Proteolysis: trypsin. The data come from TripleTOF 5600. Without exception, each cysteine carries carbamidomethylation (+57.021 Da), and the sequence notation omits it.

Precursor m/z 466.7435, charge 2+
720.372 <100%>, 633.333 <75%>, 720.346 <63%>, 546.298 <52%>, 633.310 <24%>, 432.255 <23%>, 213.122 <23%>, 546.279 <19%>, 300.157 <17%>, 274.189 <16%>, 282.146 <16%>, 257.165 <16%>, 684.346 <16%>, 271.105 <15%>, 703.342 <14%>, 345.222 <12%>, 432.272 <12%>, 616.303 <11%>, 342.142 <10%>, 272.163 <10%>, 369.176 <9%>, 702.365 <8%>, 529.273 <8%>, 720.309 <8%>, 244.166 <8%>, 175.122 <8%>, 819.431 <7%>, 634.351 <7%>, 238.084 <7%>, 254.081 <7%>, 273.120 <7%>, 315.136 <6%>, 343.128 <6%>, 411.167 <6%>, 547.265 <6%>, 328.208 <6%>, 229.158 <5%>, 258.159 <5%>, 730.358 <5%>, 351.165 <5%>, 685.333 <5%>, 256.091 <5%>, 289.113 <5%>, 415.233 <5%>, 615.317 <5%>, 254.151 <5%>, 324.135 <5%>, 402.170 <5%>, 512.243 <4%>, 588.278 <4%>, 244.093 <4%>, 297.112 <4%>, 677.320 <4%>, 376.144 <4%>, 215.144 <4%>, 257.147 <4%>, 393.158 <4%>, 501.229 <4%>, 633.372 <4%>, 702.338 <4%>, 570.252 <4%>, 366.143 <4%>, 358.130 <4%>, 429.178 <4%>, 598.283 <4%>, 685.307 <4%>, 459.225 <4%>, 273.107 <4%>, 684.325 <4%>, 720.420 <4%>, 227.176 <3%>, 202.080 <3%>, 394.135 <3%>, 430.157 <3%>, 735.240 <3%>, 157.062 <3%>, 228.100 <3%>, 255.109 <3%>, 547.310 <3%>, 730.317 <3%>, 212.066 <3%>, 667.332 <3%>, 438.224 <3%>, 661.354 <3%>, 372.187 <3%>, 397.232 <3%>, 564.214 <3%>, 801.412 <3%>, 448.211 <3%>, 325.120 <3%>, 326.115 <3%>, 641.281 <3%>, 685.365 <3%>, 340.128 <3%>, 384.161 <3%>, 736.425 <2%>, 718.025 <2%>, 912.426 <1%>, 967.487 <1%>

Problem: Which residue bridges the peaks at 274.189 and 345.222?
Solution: The step is 71.033; alanine (A) has residue mass 71.037 and matches it.

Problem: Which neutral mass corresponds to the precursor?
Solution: 931.472 Da, found by subtracting 1.00728 from the m/z and multiplying the difference by 2.

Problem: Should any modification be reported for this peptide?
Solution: Yes. Present: acetylation on the N-terminus.

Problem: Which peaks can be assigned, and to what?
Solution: y1 (175.122); int. SN (202.080); b2 (213.122); int. NSA-18 (255.109); y2-17 (257.165); int. SSN-18 (271.105); a3 (272.163); int. NSA (273.120); y2 (274.189); b3-18 (282.146); int. SSN (289.113); b3 (300.157); y3 (345.222); b4-18 (369.176); int. NSAV (372.187); int. SSNS (376.144); y4-17 (415.233); y4 (432.255); b5 (501.229); y5-17 (529.273); y5 (546.298); b6-18 (570.252); y6-18 (615.317); y6-17 (616.303); y6 (633.333); b7-18 (641.281); y7-18 (702.365); y7-17 (703.342); y7 (720.372)

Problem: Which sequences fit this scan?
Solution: [Acetyl]-GLSSNSAVR
Est. probability: 0.99

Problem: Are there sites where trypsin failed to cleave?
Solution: Missed cleavages: none.

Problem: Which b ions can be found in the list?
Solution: b2, b3 and b5.

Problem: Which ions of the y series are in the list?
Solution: y1, y2, y3, y4, y5, y6 and y7.